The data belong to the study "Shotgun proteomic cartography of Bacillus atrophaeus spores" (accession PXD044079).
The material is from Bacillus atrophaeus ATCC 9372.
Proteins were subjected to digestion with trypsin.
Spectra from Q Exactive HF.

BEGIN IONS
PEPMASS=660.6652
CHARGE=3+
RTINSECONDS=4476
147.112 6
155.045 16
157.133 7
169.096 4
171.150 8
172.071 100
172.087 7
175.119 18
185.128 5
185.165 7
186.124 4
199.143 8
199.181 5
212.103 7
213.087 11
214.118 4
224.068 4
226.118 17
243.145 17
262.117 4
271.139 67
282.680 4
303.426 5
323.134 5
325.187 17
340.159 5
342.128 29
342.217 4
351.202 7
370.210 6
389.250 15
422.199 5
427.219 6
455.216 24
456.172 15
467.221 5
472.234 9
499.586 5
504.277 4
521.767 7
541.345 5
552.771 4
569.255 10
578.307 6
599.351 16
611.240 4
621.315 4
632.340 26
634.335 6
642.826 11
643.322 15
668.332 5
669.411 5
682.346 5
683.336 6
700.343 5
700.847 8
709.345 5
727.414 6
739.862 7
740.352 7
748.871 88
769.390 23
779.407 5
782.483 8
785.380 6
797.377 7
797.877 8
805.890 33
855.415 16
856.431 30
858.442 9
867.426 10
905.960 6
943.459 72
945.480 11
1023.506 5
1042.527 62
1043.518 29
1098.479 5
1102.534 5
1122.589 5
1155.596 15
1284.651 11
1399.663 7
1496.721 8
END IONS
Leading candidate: GNVVNPDEIVSSHGADTLR (very strong)
Intensity explained: 73% | Source protein: Leucine--tRNA ligase (leuS, A0ABM5M0D6) | Residues: 582-600 | Species: Bacillus atrophaeus
Fragment ions:
- b2, 172.07
- y14 2+, 748.87
- y9, 943.46
- b3, 271.14
- y10, 1042.53
- y15 2+, 805.89
- y8, 856.43
- internal-PDE, 342.13
- y6, 632.34
- internal-PDEI, 455.22
- y7, 769.39
- y1, 175.12
- a3, 243.15
- b2-NH3, 155.05
- y16 2+, 855.42
- internal-NPDE, 456.17
- y12 2+ isotope, 643.32
- y3, 389.25
- y11, 1155.60
- y12 2+, 642.83
- y12, 1284.65
- internal-PD, 213.09
- y9 2+, 472.23
- y14, 1496.72
- y15-NH3 2+ isotope, 797.88
- y13 2+ isotope, 700.85
- internal-VV, 199.14
- internal-VV-CO, 171.15
- y13, 1399.66
- y15-NH3 2+, 797.38
- y14-H2O 2+, 739.86
- internal-NP, 212.10
- y14-NH3 2+, 740.35
- y10 2+, 521.77
- y11 2+, 578.31
- b4, 370.21
- y13 2+, 700.34
- b5-NH3, 467.22
- y3-H2O 2+, 186.12
- y4, 504.28
- internal-NV, 214.12